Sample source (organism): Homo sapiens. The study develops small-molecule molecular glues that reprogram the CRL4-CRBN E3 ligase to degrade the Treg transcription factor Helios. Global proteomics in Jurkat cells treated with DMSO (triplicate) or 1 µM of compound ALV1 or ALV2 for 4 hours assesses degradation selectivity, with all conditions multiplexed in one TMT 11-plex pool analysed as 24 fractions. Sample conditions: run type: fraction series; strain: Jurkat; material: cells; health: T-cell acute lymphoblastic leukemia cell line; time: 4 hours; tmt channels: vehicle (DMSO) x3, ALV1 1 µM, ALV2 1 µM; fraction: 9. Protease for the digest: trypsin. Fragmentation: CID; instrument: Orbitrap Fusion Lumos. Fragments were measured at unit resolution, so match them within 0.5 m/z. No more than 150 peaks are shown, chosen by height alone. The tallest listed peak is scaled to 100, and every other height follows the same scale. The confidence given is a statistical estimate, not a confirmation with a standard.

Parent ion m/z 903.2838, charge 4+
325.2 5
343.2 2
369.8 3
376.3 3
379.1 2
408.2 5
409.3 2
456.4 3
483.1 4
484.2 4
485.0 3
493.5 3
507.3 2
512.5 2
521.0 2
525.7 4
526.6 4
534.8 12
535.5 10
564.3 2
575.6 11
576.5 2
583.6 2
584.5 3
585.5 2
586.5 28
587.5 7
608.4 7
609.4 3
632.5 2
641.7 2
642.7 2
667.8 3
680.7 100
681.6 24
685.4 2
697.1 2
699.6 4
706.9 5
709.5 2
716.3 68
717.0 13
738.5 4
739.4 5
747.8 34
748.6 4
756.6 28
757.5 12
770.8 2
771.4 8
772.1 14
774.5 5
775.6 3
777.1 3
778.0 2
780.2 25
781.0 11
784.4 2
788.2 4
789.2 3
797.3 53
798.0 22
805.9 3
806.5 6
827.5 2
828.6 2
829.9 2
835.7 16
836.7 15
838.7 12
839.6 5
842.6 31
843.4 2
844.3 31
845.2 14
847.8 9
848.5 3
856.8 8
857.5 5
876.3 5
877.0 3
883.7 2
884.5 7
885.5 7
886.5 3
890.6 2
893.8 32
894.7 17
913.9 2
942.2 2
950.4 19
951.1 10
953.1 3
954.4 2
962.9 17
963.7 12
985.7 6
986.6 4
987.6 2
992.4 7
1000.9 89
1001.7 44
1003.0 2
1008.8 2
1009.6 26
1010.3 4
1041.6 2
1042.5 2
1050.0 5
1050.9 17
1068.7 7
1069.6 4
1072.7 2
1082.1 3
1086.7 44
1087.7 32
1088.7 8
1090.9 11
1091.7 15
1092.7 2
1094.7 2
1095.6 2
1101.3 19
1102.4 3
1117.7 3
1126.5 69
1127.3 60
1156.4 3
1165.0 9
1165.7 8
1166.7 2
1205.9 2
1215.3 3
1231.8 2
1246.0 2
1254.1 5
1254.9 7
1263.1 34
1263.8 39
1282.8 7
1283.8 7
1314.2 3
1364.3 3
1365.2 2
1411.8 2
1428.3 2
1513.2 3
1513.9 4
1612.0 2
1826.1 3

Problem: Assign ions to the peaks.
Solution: 376.3 (y1), 586.5 (y3), 699.6 (y4), 575.6 (y8^2), 680.7 (y10^2), 716.3 (y11^2), 780.2 (y12^2), 844.3 (y13^2), 893.8 (y14^2), 950.4 (y15^2), 1000.9 (y16^2), 1165.0 (y19^2), 1263.1 (y21^2), 842.6 (y21^3), 1513.9 (y26^2), 456.4 (b2), 584.5 (b3), 685.4 (b4), 756.6 (b5), 884.5 (b6), 985.7 (b7), 1086.7 (b8), 1282.8 (b10), 962.9 (b16^2), 1090.9 (b18^2), 1126.5 (b19^2), 1091.7 (y18-18^2), 1068.7 (b8-18), 847.8 (b14-18^2), 585.5 (b3 isotope), 587.5 (y3 isotope), 757.5 (b5 isotope), 986.6 (b7 isotope), 1087.7 (b8 isotope), 1283.8 (b10 isotope)

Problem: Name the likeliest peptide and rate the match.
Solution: [+229.1629]-IIQTAQTTPVQTVTIVQQAPLGQHQLPIK[+229.1629]
Match probability: 0.99

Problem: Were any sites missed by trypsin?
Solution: None present.

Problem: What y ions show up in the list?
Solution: y1, y3, y4, y8, y10, y11, y12, y13, y14, y15, y16, y19, y21 and y26.